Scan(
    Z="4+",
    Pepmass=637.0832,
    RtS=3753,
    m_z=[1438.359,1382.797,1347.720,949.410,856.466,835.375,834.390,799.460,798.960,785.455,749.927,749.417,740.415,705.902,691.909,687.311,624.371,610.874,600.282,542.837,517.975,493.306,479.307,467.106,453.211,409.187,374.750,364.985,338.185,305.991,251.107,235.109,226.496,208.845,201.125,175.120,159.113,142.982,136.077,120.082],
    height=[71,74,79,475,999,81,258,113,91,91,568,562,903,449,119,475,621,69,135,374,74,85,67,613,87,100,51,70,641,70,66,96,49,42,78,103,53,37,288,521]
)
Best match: YTRRPLVVVYYSVDFSFDYR
Conf.: 0.99
Runners-up: -
Calculated monoisotopic mass: 2544.2801 Da
Mass error: +9.2 ppm
Matched intensity: 75%
Cleavages seen: 12 of 19
Measured neutral mass: 2544.304 Da
Order not shown by the fragments: Y1-V8
Fragment matches: {"y1+": 175.120, "y2+": 338.185, "y3+": 453.211, "y4+": 600.282, "y5+": 687.311, "y6+": 834.390, "y7+": 949.410, "b8++": 493.306, "b9++": 542.837, "b10++": 624.371, "b11++": 705.902, "b12++": 749.417, "b13++": 798.960, "b14++": 856.466, "y6-NH3++": 409.187, "b12-H2O++": 740.415, "internal-FS": 235.109, "imm(F)": 120.082, "imm(Y)": 136.077, "b13++ M+1": 799.460}

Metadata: Species sampled: Homo sapiens. Protein cleavage by trypsin. Fragmentation | HCD.